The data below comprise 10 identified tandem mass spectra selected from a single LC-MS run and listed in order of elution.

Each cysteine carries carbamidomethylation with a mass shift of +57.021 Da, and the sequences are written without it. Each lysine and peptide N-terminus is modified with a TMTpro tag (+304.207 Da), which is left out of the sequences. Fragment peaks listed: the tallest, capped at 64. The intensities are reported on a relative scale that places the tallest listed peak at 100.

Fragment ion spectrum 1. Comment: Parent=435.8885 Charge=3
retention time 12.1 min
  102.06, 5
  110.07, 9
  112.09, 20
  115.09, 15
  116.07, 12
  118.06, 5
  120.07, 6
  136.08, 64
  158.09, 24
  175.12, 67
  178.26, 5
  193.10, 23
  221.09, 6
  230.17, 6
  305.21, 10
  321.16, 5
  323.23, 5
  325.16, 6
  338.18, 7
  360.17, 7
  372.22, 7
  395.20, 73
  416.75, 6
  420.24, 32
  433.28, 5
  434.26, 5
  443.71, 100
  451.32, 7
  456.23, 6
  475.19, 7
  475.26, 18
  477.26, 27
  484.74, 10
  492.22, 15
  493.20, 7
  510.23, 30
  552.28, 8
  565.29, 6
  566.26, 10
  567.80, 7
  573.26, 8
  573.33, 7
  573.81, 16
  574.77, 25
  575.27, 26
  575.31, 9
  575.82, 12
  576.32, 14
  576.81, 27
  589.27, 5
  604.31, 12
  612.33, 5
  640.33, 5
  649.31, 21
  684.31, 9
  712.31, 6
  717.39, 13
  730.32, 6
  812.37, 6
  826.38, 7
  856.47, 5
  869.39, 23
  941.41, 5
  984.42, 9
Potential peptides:
#1 DGYRDGYR 0.99
Chemical formula: C50[13C]7H85N15[15N]2O18
Theoretical neutral mass: 1304.6434 Da
Share of listed intensity explained: 61%
Ion assignments:
  102.06, 5 ?
  110.07, 9 ?
  112.09, 20 R-NH3 immonium
  115.09, 15 ?
  116.07, 12 ?
  118.06, 5 ?
  120.07, 6 ?
  136.08, 64 Y immonium
  158.09, 24 y1-NH3+
  175.12, 67 y1+
  178.26, 5 ?
  193.10, 23 int. GY-CO
  221.09, 6 int. GY
  230.17, 6 ?
  305.21, 10 cleaved tag
  321.16, 5 y2-NH3+
  323.23, 5 ?
  325.16, 6 y5-NH3++
  338.18, 7 y2+
  360.17, 7 ?
  372.22, 7 ?
  395.20, 73 y3+
  416.75, 6 ?
  420.24, 32 b1+
  433.28, 5 ?
  434.26, 5 ?
  443.71, 100 y7++
  451.32, 7 ?
  456.23, 6 b5++
  475.19, 7 ?
  475.26, 18 ?
  477.26, 27 b2+
  484.74, 10 b6++
  492.22, 15 y4-H2O+
  493.20, 7 y4-NH3+
  510.23, 30 y4+
  552.28, 8 ?
  565.29, 6 ?
  566.26, 10 ?
  567.80, 7 ?
  573.26, 8 ?
  573.33, 7 ?
  573.81, 16 ?
  574.77, 25 ?
  575.27, 26 ?
  575.31, 9 ?
  575.82, 12 ?
  576.32, 14 ?
  576.81, 27 ?
  589.27, 5 ?
  604.31, 12 ?
  612.33, 5 a3+
  640.33, 5 b3+
  649.31, 21 y5-NH3+
  684.31, 9 ?
  712.31, 6 ?
  717.39, 13 ?
  730.32, 6 ?
  812.37, 6 y6-NH3+
  826.38, 7 ?
  856.47, 5 ?
  869.39, 23 y7-NH3+
  941.41, 5 ?
  984.42, 9 ?

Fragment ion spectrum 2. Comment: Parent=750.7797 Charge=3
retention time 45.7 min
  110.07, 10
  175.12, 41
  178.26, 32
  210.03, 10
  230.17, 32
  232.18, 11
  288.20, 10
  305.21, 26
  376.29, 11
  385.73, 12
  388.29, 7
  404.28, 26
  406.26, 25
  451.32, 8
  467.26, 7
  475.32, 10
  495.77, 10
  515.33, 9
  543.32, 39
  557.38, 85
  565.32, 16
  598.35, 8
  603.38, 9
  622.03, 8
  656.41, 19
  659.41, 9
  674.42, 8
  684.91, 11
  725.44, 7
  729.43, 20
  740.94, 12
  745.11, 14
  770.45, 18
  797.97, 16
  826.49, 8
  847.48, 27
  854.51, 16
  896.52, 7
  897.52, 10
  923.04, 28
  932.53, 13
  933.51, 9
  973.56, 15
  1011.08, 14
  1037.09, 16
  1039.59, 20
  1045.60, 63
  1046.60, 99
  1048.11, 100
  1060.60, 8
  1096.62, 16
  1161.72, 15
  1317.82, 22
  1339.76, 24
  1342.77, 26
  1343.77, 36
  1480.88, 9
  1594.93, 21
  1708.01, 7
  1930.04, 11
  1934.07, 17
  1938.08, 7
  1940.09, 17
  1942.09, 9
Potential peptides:
#1 THINYGVKGDVAVIR 0.99
Chemical formula: C89[13C]14H170N24[15N]4O27
Theoretical neutral mass: 2249.3141 Da
Share of listed intensity explained: 44%
Ion assignments:
  110.07, 10 H immonium
  175.12, 41 y1+
  178.26, 32 ?
  210.03, 10 ?
  230.17, 32 ?
  232.18, 11 ?
  288.20, 10 y2+
  305.21, 26 cleaved tag
  376.29, 11 ?
  385.73, 12 b4++
  388.29, 7 ?
  404.28, 26 ?
  406.26, 25 b1+
  451.32, 8 ?
  467.26, 7 b5++
  475.32, 10 ?
  495.77, 10 b6++
  515.33, 9 a2+
  543.32, 39 b2+
  557.38, 85 y5+
  565.32, 16 ?
  598.35, 8 ?
  603.38, 9 ?
  622.03, 8 ?
  656.41, 19 b3+
  659.41, 9 y10++
  674.42, 8 ?
  684.91, 11 ?
  725.44, 7 ?
  729.43, 20 y7+
  740.94, 12 y11++
  745.11, 14 precursor-NH3+++
  770.45, 18 b4+
  797.97, 16 y12++
  826.49, 8 ?
  847.48, 27 b10++
  854.51, 16 y13++
  896.52, 7 ?
  897.52, 10 ?
  923.04, 28 y14++
  932.53, 13 b12++
  933.51, 9 b5+
  973.56, 15 b13-NH3++
  1011.08, 14 ?
  1037.09, 16 ?
  1039.59, 20 ?
  1045.60, 63 ?
  1046.60, 99 ?
  1048.11, 100 ?
  1060.60, 8 ?
  1096.62, 16 ?
  1161.72, 15 y8+
  1317.82, 22 y10+
  1339.76, 24 ?
  1342.77, 26 ?
  1343.77, 36 ?
  1480.88, 9 y11+
  1594.93, 21 y12+
  1708.01, 7 y13+
  1930.04, 11 ?
  1934.07, 17 ?
  1938.08, 7 ?
  1940.09, 17 ?
  1942.09, 9 ?

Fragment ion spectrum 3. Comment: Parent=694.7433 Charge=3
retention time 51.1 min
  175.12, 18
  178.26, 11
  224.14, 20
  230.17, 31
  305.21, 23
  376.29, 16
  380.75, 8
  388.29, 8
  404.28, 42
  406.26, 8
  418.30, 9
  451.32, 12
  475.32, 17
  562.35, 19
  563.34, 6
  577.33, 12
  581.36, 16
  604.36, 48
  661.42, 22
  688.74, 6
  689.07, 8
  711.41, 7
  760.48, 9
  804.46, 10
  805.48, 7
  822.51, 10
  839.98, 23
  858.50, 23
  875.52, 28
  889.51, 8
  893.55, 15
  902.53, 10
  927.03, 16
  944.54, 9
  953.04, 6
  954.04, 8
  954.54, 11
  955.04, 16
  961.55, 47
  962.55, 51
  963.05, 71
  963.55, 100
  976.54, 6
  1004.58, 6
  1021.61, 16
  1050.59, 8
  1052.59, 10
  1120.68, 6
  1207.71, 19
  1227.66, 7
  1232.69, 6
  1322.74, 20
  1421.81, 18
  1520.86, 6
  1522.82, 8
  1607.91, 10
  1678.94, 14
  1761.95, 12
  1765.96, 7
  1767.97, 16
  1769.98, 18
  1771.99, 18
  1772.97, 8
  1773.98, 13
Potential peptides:
#1 VASVVDSVQASQKR 0.99
Chemical formula: C77[13C]14H158N22[15N]4O28
Theoretical neutral mass: 2081.2090 Da
Share of listed intensity explained: 46%
Ion assignments:
  175.12, 18 y1+
  178.26, 11 ?
  224.14, 20 ?
  230.17, 31 ?
  305.21, 23 cleaved tag
  376.29, 16 a1+
  380.75, 8 ?
  388.29, 8 ?
  404.28, 42 b1+
  406.26, 8 ?
  418.30, 9 ?
  451.32, 12 ?
  475.32, 17 b2+
  562.35, 19 b3+
  563.34, 6 ?
  577.33, 12 ?
  581.36, 16 ?
  604.36, 48 y8++
  661.42, 22 b4+
  688.74, 6 precursor-H2O+++
  689.07, 8 precursor-NH3+++
  711.41, 7 y10++
  760.48, 9 b5+
  804.46, 10 y12++
  805.48, 7 y4-NH3+
  822.51, 10 y4+
  839.98, 23 y13++
  858.50, 23 ?
  875.52, 28 b6+
  889.51, 8 ?
  893.55, 15 y5+
  902.53, 10 ?
  927.03, 16 ?
  944.54, 9 b7-H2O+
  953.04, 6 ?
  954.04, 8 ?
  954.54, 11 ?
  955.04, 16 ?
  961.55, 47 ?
  962.55, 51 b7+
  963.05, 71 ?
  963.55, 100 ?
  976.54, 6 ?
  1004.58, 6 y6-NH3+
  1021.61, 16 y6+
  1050.59, 8 ?
  1052.59, 10 ?
  1120.68, 6 y7+
  1207.71, 19 y8+
  1227.66, 7 ?
  1232.69, 6 ?
  1322.74, 20 y9+
  1421.81, 18 y10+
  1520.86, 6 y11+
  1522.82, 8 ?
  1607.91, 10 y12+
  1678.94, 14 y13+
  1761.95, 12 ?
  1765.96, 7 ?
  1767.97, 16 ?
  1769.98, 18 ?
  1771.99, 18 ?
  1772.97, 8 ?
  1773.98, 13 ?

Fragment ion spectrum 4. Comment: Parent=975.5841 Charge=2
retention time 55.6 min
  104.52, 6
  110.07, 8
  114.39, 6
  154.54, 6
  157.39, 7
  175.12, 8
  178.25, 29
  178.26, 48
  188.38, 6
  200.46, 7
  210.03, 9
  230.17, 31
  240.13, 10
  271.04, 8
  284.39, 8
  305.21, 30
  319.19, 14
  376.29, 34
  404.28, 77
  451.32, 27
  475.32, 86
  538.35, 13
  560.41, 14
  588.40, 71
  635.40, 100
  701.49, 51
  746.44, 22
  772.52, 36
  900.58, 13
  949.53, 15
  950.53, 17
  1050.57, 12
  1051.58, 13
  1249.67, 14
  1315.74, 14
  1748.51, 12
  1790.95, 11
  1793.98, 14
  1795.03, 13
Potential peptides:
#1 VALIAQTGEQPSK 0.99
Chemical formula: C74[13C]14H150N18[15N]4O26
Theoretical neutral mass: 1949.1443 Da
Share of listed intensity explained: 72%
Ion assignments:
  104.52, 6 ?
  110.07, 8 ?
  114.39, 6 ?
  154.54, 6 ?
  157.39, 7 ?
  175.12, 8 ?
  178.25, 29 ?
  178.26, 48 ?
  188.38, 6 ?
  200.46, 7 ?
  210.03, 9 ?
  230.17, 31 ?
  240.13, 10 ?
  271.04, 8 ?
  284.39, 8 ?
  305.21, 30 cleaved tag
  319.19, 14 ?
  376.29, 34 a1+
  404.28, 77 b1+
  451.32, 27 y1+
  475.32, 86 b2+
  538.35, 13 y2+
  560.41, 14 a3+
  588.40, 71 b3+
  635.40, 100 y3+
  701.49, 51 b4+
  746.44, 22 y4-NH3+
  772.52, 36 b5+
  900.58, 13 b6+
  949.53, 15 y6+
  950.53, 17 y6+ M+1
  1050.57, 12 y7+
  1051.58, 13 y7+ M+1
  1249.67, 14 y9+
  1315.74, 14 b10+
  1748.51, 12 ?
  1790.95, 11 ?
  1793.98, 14 ?
  1795.03, 13 ?

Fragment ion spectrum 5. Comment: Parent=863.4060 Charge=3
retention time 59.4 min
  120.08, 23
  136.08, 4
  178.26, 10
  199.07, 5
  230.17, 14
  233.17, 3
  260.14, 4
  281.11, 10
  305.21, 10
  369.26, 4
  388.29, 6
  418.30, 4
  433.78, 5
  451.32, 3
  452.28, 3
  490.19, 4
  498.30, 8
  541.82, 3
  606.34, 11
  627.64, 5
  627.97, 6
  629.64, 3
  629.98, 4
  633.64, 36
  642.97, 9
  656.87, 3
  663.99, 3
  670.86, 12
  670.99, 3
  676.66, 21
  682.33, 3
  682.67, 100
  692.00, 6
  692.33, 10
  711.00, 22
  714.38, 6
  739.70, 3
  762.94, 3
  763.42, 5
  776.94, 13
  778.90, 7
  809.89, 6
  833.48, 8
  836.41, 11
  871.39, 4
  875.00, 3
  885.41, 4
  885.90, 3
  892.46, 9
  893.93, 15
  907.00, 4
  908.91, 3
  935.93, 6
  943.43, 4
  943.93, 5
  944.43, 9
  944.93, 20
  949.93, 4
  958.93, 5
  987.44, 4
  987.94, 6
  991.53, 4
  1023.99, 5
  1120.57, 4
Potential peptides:
#1 KEESEESEDDM[+15.9949]GFGLFD 0.90
Chemical formula: C98[13C]14H168N20[15N]4O43S
Theoretical neutral mass: 2587.1769 Da
Share of listed intensity explained: 25%
Ion assignments:
  120.08, 23 F immonium
  136.08, 4 ?
  178.26, 10 ?
  199.07, 5 ?
  230.17, 14 ?
  233.17, 3 ?
  260.14, 4 ?
  281.11, 10 y2+
  305.21, 10 cleaved tag
  369.26, 4 b1++
  388.29, 6 ?
  418.30, 4 ?
  433.78, 5 b2++
  451.32, 3 ?
  452.28, 3 ?
  490.19, 4 ?
  498.30, 8 b3++
  541.82, 3 b4++
  606.34, 11 b5++
  627.64, 5 ?
  627.97, 6 ?
  629.64, 3 ?
  629.98, 4 ?
  633.64, 36 ?
  642.97, 9 ?
  656.87, 3 ?
  663.99, 3 ?
  670.86, 12 b6++
  670.99, 3 ?
  676.66, 21 ?
  682.33, 3 ?
  682.67, 100 ?
  692.00, 6 ?
  692.33, 10 ?
  711.00, 22 ?
  714.38, 6 b7++
  739.70, 3 ?
  762.94, 3 ?
  763.42, 5 ?
  776.94, 13 ?
  778.90, 7 b8++
  809.89, 6 ?
  833.48, 8 ?
  836.41, 11 b9++
  871.39, 4 ?
  875.00, 3 ?
  885.41, 4 b10-NH3++
  885.90, 3 ?
  892.46, 9 ?
  893.93, 15 b10++
  907.00, 4 ?
  908.91, 3 ?
  935.93, 6 ?
  943.43, 4 ?
  943.93, 5 ?
  944.43, 9 ?
  944.93, 20 ?
  949.93, 4 ?
  958.93, 5 b11-NH3++
  987.44, 4 b12-NH3++
  987.94, 6 b12-NH3++ M+1
  991.53, 4 ?
  1023.99, 5 ?
  1120.57, 4 ?

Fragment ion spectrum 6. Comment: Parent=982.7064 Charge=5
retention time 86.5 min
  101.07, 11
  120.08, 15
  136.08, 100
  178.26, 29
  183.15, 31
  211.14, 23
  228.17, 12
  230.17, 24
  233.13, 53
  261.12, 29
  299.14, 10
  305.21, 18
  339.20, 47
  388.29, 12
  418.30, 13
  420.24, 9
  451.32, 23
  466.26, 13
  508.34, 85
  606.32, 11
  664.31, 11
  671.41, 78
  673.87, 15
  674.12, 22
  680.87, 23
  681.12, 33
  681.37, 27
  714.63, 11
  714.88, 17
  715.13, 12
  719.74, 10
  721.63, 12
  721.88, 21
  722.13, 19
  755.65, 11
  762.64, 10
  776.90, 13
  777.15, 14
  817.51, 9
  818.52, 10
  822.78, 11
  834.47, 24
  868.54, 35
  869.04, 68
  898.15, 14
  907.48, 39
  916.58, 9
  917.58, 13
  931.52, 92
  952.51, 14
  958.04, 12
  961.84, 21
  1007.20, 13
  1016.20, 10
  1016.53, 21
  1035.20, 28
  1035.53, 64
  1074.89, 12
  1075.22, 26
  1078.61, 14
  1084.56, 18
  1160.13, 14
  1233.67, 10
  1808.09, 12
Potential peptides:
#1 DEDKDKVGNIEYFGM[+15.9949]GGYYGFPLQYYPYYGK 0.90
Chemical formula: C206[13C]28H334N40[15N]8O64S
Theoretical neutral mass: 4908.4779 Da
Share of listed intensity explained: 38%
Ion assignments:
  101.07, 11 Q immonium
  120.08, 15 F immonium
  136.08, 100 Y immonium
  178.26, 29 ?
  183.15, 31 ?
  211.14, 23 ?
  228.17, 12 ?
  230.17, 24 ?
  233.13, 53 ?
  261.12, 29 ?
  299.14, 10 ?
  305.21, 18 cleaved tag
  339.20, 47 int. PLQ
  388.29, 12 ?
  418.30, 13 ?
  420.24, 9 b1+
  451.32, 23 y1+
  466.26, 13 y5++
  508.34, 85 y2+
  606.32, 11 b5++
  664.31, 11 b3+
  671.41, 78 y3+
  673.87, 15 ?
  674.12, 22 ?
  680.87, 23 ?
  681.12, 33 ?
  681.37, 27 ?
  714.63, 11 ?
  714.88, 17 ?
  715.13, 12 ?
  719.74, 10 ?
  721.63, 12 ?
  721.88, 21 ?
  722.13, 19 ?
  755.65, 11 ?
  762.64, 10 ?
  776.90, 13 ?
  777.15, 14 ?
  817.51, 9 ?
  818.52, 10 ?
  822.78, 11 b13+++
  834.47, 24 y4+
  868.54, 35 ?
  869.04, 68 ?
  898.15, 14 ?
  907.48, 39 ?
  916.58, 9 ?
  917.58, 13 ?
  931.52, 92 y5+
  952.51, 14 ?
  958.04, 12 ?
  961.84, 21 ?
  1007.20, 13 ?
  1016.20, 10 ?
  1016.53, 21 ?
  1035.20, 28 ?
  1035.53, 64 ?
  1074.89, 12 ?
  1075.22, 26 ?
  1078.61, 14 b11++
  1084.56, 18 ?
  1160.13, 14 b12++
  1233.67, 10 b13++
  1808.09, 12 ?

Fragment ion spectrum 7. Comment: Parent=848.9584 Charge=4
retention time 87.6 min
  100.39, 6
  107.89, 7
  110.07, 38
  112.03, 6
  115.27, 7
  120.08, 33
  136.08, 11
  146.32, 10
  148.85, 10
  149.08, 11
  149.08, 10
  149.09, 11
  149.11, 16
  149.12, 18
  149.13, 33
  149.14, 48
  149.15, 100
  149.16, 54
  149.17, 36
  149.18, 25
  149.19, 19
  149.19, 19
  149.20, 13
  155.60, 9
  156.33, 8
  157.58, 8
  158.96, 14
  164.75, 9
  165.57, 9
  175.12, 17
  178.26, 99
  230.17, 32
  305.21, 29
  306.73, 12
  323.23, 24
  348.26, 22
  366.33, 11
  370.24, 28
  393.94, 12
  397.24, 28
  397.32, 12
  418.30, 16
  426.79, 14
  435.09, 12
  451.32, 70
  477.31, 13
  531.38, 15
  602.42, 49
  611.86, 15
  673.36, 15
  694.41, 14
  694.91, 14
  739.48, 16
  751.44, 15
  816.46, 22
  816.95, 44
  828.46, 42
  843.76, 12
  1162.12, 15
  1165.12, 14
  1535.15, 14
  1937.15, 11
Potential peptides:
#1 ILAHLTGTEFMQDPDEEFMKK 0.90
Chemical formula: C134[13C]21H245N29[15N]6O44S2
Theoretical neutral mass: 3391.7978 Da
Share of listed intensity explained: 24%
Ion assignments:
  100.39, 6 ?
  107.89, 7 ?
  110.07, 38 H immonium
  112.03, 6 ?
  115.27, 7 ?
  120.08, 33 F immonium
  136.08, 11 ?
  146.32, 10 ?
  148.85, 10 ?
  149.08, 11 ?
  149.08, 10 ?
  149.09, 11 ?
  149.11, 16 ?
  149.12, 18 ?
  149.13, 33 ?
  149.14, 48 ?
  149.15, 100 ?
  149.16, 54 ?
  149.17, 36 ?
  149.18, 25 ?
  149.19, 19 ?
  149.19, 19 ?
  149.20, 13 ?
  155.60, 9 ?
  156.33, 8 ?
  157.58, 8 ?
  158.96, 14 ?
  164.75, 9 ?
  165.57, 9 ?
  175.12, 17 ?
  178.26, 99 ?
  230.17, 32 ?
  305.21, 29 cleaved tag
  306.73, 12 ?
  323.23, 24 ?
  348.26, 22 ?
  366.33, 11 ?
  370.24, 28 b4++
  393.94, 12 ?
  397.24, 28 ?
  397.32, 12 ?
  418.30, 16 b1+
  426.79, 14 b5++
  435.09, 12 ?
  451.32, 70 y1+
  477.31, 13 b6++
  531.38, 15 b2+
  602.42, 49 b3+
  611.86, 15 b9-H2O++
  673.36, 15 ?
  694.41, 14 ?
  694.91, 14 ?
  739.48, 16 b4+
  751.44, 15 ?
  816.46, 22 ?
  816.95, 44 ?
  828.46, 42 ?
  843.76, 12 ?
  1162.12, 15 ?
  1165.12, 14 ?
  1535.15, 14 ?
  1937.15, 11 ?

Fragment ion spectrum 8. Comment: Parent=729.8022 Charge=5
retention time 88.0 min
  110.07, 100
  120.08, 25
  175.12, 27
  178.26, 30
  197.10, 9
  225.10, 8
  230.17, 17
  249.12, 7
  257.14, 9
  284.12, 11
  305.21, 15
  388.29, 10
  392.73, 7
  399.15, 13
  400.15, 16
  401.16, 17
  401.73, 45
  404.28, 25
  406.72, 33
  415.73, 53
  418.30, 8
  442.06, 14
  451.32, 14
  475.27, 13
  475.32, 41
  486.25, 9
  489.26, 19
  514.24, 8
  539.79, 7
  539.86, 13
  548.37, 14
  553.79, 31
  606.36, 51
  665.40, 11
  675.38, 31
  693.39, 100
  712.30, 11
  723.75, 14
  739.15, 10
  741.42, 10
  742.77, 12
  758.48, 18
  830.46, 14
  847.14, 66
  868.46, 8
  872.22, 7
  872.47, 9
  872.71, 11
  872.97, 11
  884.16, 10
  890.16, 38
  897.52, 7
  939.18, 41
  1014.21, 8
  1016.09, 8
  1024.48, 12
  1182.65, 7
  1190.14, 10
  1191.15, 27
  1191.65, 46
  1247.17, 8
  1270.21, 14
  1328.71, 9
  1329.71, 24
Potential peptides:
#1 VAMSHFEPSEYIRYDLLEKNINIVR 0.90
Chemical formula: C153[13C]14H264N38[15N]4O46S
Theoretical neutral mass: 3643.9682 Da
Share of listed intensity explained: 59%
Ion assignments:
  110.07, 100 H immonium
  120.08, 25 F immonium
  175.12, 27 y1+
  178.26, 30 ?
  197.10, 9 int. SH-CO
  225.10, 8 int. SH
  230.17, 17 ?
  249.12, 7 ?
  257.14, 9 ?
  284.12, 11 ?
  305.21, 15 cleaved tag
  388.29, 10 ?
  392.73, 7 ?
  399.15, 13 ?
  400.15, 16 ?
  401.16, 17 ?
  401.73, 45 ?
  404.28, 25 b1+
  406.72, 33 b5-H2O++
  415.73, 53 b5++
  418.30, 8 ?
  442.06, 14 ?
  451.32, 14 ?
  475.27, 13 ?
  475.32, 41 b2+
  486.25, 9 ?
  489.26, 19 b6++
  514.24, 8 ?
  539.79, 7 ?
  539.86, 13 ?
  548.37, 14 ?
  553.79, 31 b7++
  606.36, 51 b3+
  665.40, 11 a4+
  675.38, 31 b4-H2O+
  693.39, 100 b4+
  712.30, 11 ?
  723.75, 14 ?
  739.15, 10 ?
  741.42, 10 ?
  742.77, 12 y15+++
  758.48, 18 y10++
  830.46, 14 b5+
  847.14, 66 y18+++
  868.46, 8 ?
  872.22, 7 ?
  872.47, 9 ?
  872.71, 11 ?
  872.97, 11 ?
  884.16, 10 ?
  890.16, 38 y19+++
  897.52, 7 y12++
  939.18, 41 y20+++
  1014.21, 8 ?
  1016.09, 8 ?
  1024.48, 12 ?
  1182.65, 7 ?
  1190.14, 10 ?
  1191.15, 27 ?
  1191.65, 46 ?
  1247.17, 8 ?
  1270.21, 14 y18++
  1328.71, 9 ?
  1329.71, 24 ?

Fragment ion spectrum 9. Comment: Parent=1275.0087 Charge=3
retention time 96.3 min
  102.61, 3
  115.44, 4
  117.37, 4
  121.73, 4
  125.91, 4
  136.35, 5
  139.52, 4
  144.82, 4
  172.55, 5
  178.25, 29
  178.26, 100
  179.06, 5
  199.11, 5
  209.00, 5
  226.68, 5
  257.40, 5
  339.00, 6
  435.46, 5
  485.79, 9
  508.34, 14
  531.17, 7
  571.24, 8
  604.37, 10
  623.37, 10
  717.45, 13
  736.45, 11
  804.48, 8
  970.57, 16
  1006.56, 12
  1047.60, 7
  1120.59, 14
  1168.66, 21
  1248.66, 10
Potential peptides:
#1 EGLLSMANAGPNTNGSQFFITTVPTPHLDGK 0.90
Chemical formula: C157[13C]14H270N40[15N]4O52S
Theoretical neutral mass: 3821.9908 Da
Share of listed intensity explained: 44%
Ion assignments:
  102.61, 3 ?
  115.44, 4 ?
  117.37, 4 ?
  121.73, 4 ?
  125.91, 4 ?
  136.35, 5 ?
  139.52, 4 ?
  144.82, 4 ?
  172.55, 5 ?
  178.25, 29 ?
  178.26, 100 ?
  179.06, 5 ?
  199.11, 5 int. PT
  209.00, 5 ?
  226.68, 5 ?
  257.40, 5 ?
  339.00, 6 ?
  435.46, 5 ?
  485.79, 9 y6++
  508.34, 14 y2+
  531.17, 7 ?
  571.24, 8 int. PNTNGS
  604.37, 10 b3+
  623.37, 10 y3+
  717.45, 13 b4+
  736.45, 11 y4+
  804.48, 8 b5+
  970.57, 16 y6+
  1006.56, 12 b7+
  1047.60, 7 ?
  1120.59, 14 b8+
  1168.66, 21 y8+
  1248.66, 10 b10+

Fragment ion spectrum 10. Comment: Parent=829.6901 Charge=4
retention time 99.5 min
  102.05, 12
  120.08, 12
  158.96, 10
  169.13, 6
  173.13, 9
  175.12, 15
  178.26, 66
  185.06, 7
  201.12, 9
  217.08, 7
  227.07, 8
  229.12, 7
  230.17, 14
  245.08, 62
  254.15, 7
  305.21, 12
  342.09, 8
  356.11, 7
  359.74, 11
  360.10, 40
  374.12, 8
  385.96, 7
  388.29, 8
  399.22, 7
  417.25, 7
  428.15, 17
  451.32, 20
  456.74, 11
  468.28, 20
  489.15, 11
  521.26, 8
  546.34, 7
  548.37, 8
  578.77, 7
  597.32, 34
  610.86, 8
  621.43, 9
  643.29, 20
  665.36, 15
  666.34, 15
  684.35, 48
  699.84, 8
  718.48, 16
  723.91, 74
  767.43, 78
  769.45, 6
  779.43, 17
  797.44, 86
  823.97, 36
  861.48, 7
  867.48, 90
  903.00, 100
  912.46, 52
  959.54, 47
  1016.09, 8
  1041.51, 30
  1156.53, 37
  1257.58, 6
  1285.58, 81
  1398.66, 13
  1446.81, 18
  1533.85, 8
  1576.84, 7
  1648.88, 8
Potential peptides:
#1 YESIDEDELLASLSPEELKELER 0.99
Chemical formula: C133[13C]14H237N29[15N]4O52
Theoretical neutral mass: 3314.7266 Da
Share of listed intensity explained: 78%
Ion assignments:
  102.05, 12 E immonium
  120.08, 12 ?
  158.96, 10 ?
  169.13, 6 ?
  173.13, 9 int. SI-CO
  175.12, 15 y1+
  178.26, 66 ?
  185.06, 7 ?
  201.12, 9 int. SI
  217.08, 7 int. ES
  227.07, 8 int. DE-H2O
  229.12, 7 int. ID
  230.17, 14 ?
  245.08, 62 int. DE
  254.15, 7 ?
  305.21, 12 cleaved tag
  342.09, 8 int. DED-H2O
  356.11, 7 int. EDE-H2O
  359.74, 11 ?
  360.10, 40 int. DED
  374.12, 8 int. EDE
  385.96, 7 ?
  388.29, 8 ?
  399.22, 7 ?
  417.25, 7 y3+
  428.15, 17 ?
  451.32, 20 ?
  456.74, 11 ?
  468.28, 20 b1+
  489.15, 11 int. DEDE
  521.26, 8 ?
  546.34, 7 y6++
  548.37, 8 ?
  578.77, 7 ?
  597.32, 34 b2+
  610.86, 8 y7++
  621.43, 9 ?
  643.29, 20 ?
  665.36, 15 ?
  666.34, 15 b3-H2O+
  684.35, 48 b3+
  699.84, 8 ?
  718.48, 16 ?
  723.91, 74 y9++
  767.43, 78 y10++
  769.45, 6 a4+
  779.43, 17 b4-H2O+
  797.44, 86 b4+
  823.97, 36 y11++
  861.48, 7 ?
  867.48, 90 y12++
  903.00, 100 y13++
  912.46, 52 b5+
  959.54, 47 y14++
  1016.09, 8 y15++
  1041.51, 30 b6+
  1156.53, 37 b7+
  1257.58, 6 a8+
  1285.58, 81 b8+
  1398.66, 13 b9+
  1446.81, 18 y9+
  1533.85, 8 y10+
  1576.84, 7 ?
  1648.88, 8 ?

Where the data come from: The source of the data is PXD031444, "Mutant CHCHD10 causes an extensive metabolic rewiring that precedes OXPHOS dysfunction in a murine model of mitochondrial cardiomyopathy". The sample derives from Mus musculus. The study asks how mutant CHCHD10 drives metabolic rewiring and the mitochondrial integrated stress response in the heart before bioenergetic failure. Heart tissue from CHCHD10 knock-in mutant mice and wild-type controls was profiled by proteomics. Protein digestion was performed with trypsin. Instrument used: Orbitrap Fusion Lumos. Fragmentation used: HCD.